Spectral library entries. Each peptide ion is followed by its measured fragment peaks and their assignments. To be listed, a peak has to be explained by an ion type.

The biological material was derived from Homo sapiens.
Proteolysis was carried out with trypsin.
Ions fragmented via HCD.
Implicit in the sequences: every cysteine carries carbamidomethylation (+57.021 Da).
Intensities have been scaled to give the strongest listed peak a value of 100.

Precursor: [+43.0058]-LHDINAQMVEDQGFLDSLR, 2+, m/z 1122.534
175.119 : 57 = y1+
253.092 : 21 = int. HD
294.156 : 42 = b2+
366.178 : 45 = int. HDI
375.236 : 25 = y3+
409.184 : 97 = b3+
522.268 : 43 = b4+
707.344 : 23 = b6+
935.503 : 71 = y8+
966.453 : 20 = b8+
1044.493 : 65 = y18++
1050.513 : 62 = y9+
1114.026 : 41 = precursor-NH3++
1114.532 : 66 = precursor-NH3++ M+1
1179.567 : 53 = y10+
1278.627 : 53 = y11+
1409.672 : 61 = y12+
1410.669 : 66 = y12+ M+1
1537.741 : 69 = y13+
1608.781 : 54 = y14+
1722.802 : 100 = y15+
1835.877 : 22 = y16+
1950.950 : 22 = y17+
ID confidence: 0.99